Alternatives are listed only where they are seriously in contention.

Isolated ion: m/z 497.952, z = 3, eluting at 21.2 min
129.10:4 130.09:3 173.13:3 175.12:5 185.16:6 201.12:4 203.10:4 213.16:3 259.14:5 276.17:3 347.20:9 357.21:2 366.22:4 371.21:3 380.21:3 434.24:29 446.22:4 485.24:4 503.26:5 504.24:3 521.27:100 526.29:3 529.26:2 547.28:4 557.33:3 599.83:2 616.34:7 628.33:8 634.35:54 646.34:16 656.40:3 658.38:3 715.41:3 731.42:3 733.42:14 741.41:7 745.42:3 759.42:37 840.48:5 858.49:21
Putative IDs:
1. TTDKTVLVLSSATR (99%)
PTMs: none; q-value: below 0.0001; From protein: beta-galactosidase (Amuc_0824, B2UQC2)
Peak labels: 173.13 TV-CO internal, 185.16 VL-CO internal, 201.12 TV internal, 203.10 b2, 213.16 VL internal, 259.14 y2-NH3, 276.17 y2, 347.20 y3, 371.21 b7-H2O^2, 380.21 b7^2, 434.24 y4, 446.22 b4, 503.26 y5-H2O, 504.24 y5-NH3, 521.27 y5, 529.26 b5-H2O, 547.28 b5, 616.34 y6-H2O, 628.33 b6-H2O, 634.35 y6, 646.34 b6, 715.41 y7-H2O, 733.42 y7, 741.41 b7-H2O, 759.42 b7, 840.48 b8-H2O, 858.49 b8

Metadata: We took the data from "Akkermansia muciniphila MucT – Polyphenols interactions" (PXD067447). organism=Akkermansia muciniphila ATCC BAA-835. The sample: strain: MucT (ATCC BAA-835); material: cells; medium: basal medium; treatment: vehicle control; time: 12 h. Protein cleavage by trypsin. Spectra were recorded on Orbitrap Exploris 480 using HCD fragmentation.